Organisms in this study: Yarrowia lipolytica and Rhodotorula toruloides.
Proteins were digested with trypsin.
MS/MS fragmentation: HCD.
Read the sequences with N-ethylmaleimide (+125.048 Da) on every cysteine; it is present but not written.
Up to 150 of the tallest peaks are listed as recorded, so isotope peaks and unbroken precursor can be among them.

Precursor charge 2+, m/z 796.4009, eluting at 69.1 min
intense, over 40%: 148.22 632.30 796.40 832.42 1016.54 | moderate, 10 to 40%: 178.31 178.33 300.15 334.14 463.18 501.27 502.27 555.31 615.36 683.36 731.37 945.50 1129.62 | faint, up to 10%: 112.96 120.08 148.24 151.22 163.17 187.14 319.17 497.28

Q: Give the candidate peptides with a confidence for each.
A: FDAEIALTVPSESGR 99%

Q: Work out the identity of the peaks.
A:
- y3, 319.17
- y6, 632.30
- y7, 731.37
- y8, 832.42
- y9, 945.50
- y10, 1016.54
- y11, 1129.62
- b3, 334.14
- b4, 463.18
- precursor 2+, 796.40
- F immonium, 120.08